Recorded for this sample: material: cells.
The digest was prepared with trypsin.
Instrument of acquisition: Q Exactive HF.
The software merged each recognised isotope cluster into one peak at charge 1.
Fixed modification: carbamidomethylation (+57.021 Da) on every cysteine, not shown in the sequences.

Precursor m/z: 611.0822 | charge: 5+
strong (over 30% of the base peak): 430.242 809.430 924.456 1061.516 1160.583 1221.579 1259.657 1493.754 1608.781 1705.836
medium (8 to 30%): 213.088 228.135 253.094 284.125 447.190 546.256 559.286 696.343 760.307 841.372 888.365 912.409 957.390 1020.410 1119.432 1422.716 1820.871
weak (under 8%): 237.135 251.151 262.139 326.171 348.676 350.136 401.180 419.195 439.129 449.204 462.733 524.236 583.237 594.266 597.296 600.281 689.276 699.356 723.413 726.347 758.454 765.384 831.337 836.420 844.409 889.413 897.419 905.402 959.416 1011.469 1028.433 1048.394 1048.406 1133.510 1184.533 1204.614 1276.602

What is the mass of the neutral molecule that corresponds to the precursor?
Multiplying (m/z − 1.00728) by 5 gives a neutral mass of 3050.375 Da.

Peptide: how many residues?
Length: 27 residues.

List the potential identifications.
NICDYLHAAGCAPDAYVVHDLHEPSAR
Probability correct: 0.99

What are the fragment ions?
ion	m/z
y4	430.242
y5	559.286
y6	696.343
y6++	348.676
y7	809.430
y8	924.456
y8++	462.733
y9	1061.516
y10	1160.583
y11	1259.657
y12	1422.716
y13	1493.754
y14	1608.781
y15	1705.836
b2	228.135
y15-H2O++	844.409
b16-NH3++	888.365
int. PD	213.088
int. VH	237.135
int. LH	251.151
int. HD	253.094
int. APD	284.125
int. DAY	350.136
int. CDY	439.129
int. PDAY	447.190
int. DAYV	449.204
int. PDAYV	546.256

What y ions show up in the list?
y4, y5, y6, y7, y8, y9, y10, y11, y12, y13, y14 and y15.

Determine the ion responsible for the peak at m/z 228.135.
The ion b2 accounts for m/z 228.135: the first 2 residues (NI), charge 1+.

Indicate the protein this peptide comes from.
Alanine dehydrogenase (SRIMR7_37745, A0ABY3ZEW4), residues 150 to 176.